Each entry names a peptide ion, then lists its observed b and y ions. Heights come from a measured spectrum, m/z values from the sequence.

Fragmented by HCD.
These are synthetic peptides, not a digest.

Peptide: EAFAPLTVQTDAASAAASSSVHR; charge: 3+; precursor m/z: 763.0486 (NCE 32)
175.119=10% "y1"
201.087=44% "b2"
336.675=3% "y6++"
348.155=48% "b3"
372.193=4% "y7++"
407.712=4% "y8++"
419.193=14% "b4"
443.230=2% "y9++"
486.746=3% "y10++"
498.278=8% "y4"
516.245=2% "b5"
557.784=2% "y12++"
585.310=14% "y5"
615.297=2% "y13++"
665.821=5% "y14++"
672.342=33% "y6"
729.850=10% "y15++"
743.379=35% "y7"
779.384=9% "y16++"
814.417=33% "y8"
829.445=2% "b8"
829.908=24% "y17++"
885.454=20% "y9"
886.450=11% "y18++"
934.977=100% "y19++"
970.495=11% "y20++"
972.486=32% "y10"
1043.523=21% "y11"
1114.560=16% "y12"
1229.587=14% "y13"
1330.635=24% "y14"
1458.693=18% "y15"
1557.762=4% "y16"
1658.809=4% "y17"

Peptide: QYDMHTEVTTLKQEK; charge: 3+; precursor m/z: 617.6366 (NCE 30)
147.113=52% "y1"
276.155=13% "y2"
373.724=35% "y6++"
404.214=39% "y3"
424.248=38% "y7++"
473.782=11% "y8++"
532.309=72% "y4"
588.827=28% "y10++"
645.393=50% "y5"
657.357=58% "y11++"
722.877=14% "y12++"
746.441=79% "y6"
780.390=81% "y13++"
847.488=100% "y7"
852.898=10% "b14++"
861.922=29% "y14++"
946.557=46% "y8"
1075.599=12% "y9"
1176.647=11% "y10"

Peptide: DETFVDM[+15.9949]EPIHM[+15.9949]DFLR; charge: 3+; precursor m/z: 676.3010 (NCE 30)
175.119=13% "y1"
245.077=88% "b2"
346.124=36% "b3"
417.700=9% "y6++"
435.271=17% "y3"
493.193=3% "b4"
522.768=31% "y8++"
550.298=3% "y4"
587.290=4% "y9++"
660.807=27% "y10++"
697.334=12% "y5"
718.321=74% "y11++"
767.855=100% "y12++"
834.393=20% "y6"
841.389=44% "y13++"
891.913=28% "y14++"
1044.530=38% "y8"
1173.572=3% "y9"

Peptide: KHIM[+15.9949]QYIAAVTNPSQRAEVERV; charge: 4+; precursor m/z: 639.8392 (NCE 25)
118.086=10% "y1"
266.161=14% "b2"
409.205=27% "b6++"
462.576=3% "y12+++"
465.747=22% "b7++"
495.599=5% "y13+++"
501.266=36% "b8++"
536.784=47% "b9++"
537.289=24% "y9++"
585.815=52% "y10++"
586.318=44% "b10++"
636.842=8% "b11++"
642.836=33% "y11++"
693.360=89% "y12++"
693.864=53% "b12++"
742.894=41% "y13++"
778.413=50% "y14++"
813.932=100% "y15++"
817.403=12% "b6"
870.474=9% "y16++"
930.487=6% "b7"
1001.524=4% "b8"
1072.561=7% "b9"